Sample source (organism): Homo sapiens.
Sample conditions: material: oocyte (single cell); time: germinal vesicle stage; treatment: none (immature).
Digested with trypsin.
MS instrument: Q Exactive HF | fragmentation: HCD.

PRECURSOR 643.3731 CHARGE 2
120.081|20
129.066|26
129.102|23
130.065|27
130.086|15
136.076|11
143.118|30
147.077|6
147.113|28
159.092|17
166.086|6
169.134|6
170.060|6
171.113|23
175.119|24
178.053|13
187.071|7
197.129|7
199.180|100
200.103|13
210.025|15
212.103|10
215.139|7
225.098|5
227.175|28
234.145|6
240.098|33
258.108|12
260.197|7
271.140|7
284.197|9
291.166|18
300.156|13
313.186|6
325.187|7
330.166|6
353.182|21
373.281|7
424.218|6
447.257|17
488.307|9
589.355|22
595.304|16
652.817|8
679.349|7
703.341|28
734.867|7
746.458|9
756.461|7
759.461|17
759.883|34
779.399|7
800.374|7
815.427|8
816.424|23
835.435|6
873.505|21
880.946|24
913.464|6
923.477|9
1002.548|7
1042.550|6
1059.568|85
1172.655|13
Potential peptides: {"ILGENGITDLIK": 0.99}
PTMs: none
Monoisotopic mass: 1284.7289 Da
Cleavages seen: 10 of 11
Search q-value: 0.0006
Taxon: Homo sapiens
Measured neutral mass: 1284.732 Da
Assignments: 129.102 = y1-H2O | 130.086 = y1-NH3 | 147.113 = y1 | 199.180 = a2 | 227.175 = b2 | 260.197 = y2 | 284.197 = b3 | 300.156 = int LGE | 330.166 = int ITD | 373.281 = y3 | 488.307 = y4 | 589.355 = y5 | 759.461 = y7 | 873.505 = y8 | 913.464 = b9 | 1002.548 = y9 | 1042.550 = y10-NH3 | 1059.568 = y10 | 1172.655 = y11